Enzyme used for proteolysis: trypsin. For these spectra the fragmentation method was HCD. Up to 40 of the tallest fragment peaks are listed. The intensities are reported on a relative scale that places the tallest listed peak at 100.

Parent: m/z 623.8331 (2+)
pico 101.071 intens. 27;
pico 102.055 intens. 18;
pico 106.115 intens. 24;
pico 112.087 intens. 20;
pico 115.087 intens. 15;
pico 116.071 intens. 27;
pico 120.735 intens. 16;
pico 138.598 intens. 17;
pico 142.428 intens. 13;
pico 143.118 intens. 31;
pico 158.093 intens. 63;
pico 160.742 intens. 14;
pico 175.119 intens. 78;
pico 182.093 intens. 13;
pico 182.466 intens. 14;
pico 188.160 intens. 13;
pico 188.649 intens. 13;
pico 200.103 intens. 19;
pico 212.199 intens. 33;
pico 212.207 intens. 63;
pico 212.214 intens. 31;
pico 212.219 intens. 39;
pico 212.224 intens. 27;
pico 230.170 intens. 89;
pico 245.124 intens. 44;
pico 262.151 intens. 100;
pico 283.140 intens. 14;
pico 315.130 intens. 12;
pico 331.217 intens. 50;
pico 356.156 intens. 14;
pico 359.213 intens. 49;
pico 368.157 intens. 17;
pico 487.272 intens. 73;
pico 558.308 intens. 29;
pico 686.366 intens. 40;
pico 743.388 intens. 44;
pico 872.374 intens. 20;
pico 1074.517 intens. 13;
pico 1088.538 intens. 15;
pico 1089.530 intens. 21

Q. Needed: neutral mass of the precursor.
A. 1245.652 Da; that is (m/z − 1.00728) times 2.

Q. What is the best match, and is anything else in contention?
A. {"(+229.16)-EQAQGIESR": "99%"}

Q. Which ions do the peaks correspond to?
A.
y2	262.151
whole tag	230.170
y1	175.119
b2	487.272
y1-17	158.093
a1	331.217
b1	359.213
b5	743.388
y2-17	245.124
b4	686.366
b3	558.308
Q immonium	101.071
R-17 immonium	112.087
internal-QA	200.103
E immonium	102.055

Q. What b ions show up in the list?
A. b1, b2, b3, b4 and b5.